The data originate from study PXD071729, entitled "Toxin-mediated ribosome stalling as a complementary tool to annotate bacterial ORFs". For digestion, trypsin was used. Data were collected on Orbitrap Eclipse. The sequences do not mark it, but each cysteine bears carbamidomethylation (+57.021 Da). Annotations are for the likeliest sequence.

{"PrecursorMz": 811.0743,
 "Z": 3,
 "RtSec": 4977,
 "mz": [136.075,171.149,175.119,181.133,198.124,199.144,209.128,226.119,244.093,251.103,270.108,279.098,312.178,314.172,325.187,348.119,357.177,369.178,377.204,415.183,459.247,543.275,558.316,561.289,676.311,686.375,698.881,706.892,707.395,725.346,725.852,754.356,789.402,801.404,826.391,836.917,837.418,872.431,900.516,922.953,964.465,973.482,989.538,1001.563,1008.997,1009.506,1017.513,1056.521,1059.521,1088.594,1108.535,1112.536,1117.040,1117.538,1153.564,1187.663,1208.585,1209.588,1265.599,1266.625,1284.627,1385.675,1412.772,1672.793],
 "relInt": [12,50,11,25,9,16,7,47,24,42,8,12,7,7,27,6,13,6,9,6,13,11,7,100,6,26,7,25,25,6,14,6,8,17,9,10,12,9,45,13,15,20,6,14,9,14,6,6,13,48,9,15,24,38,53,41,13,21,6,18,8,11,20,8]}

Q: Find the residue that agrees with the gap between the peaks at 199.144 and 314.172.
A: The match is aspartate (D): gap 115.028, residue mass 115.027.

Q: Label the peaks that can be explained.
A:
* 377.204 = y3 +TEK
* 561.289 = y5 +PS
* 676.311 = y6 +D
* 789.402 = y7 +L
* 1017.513 = y9 +ID
* 836.917 = y15 2+
* 872.431 = y16 2+ +A
* 922.953 = y17 2+ +T
* 973.482 = y18 2+ +T
* 1008.997 = y19 2+ +A
* 1059.521 = y20 2+ +T
* 1117.040 = y21 2+ +D
* 199.144 = b2 +VV
* 314.172 = b3 +D
* 543.275 = y5-H2O
* 964.465 = y18-H2O 2+
* 1108.535 = y21-NH3 2+
* 181.133 = b2-H2O
* 171.149 = a2
* 415.183 = int PSTE
* 837.418 = y15 2+ 13C
* 1009.506 = y19 2+ 13C
* 1117.538 = y21 2+ 13C

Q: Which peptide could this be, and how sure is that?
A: {"VVDTATTAGMRPVDIDLDPSTEK": "very strong"}
Probably mixed in: DYSTQNASGGPSGPFYDGAVFHR (3+, m/z 810.70): y1 175.119, b2 279.098, y2 312.178, y3 459.247, y4 558.316, y6 686.375, y7 801.404, y10 1208.585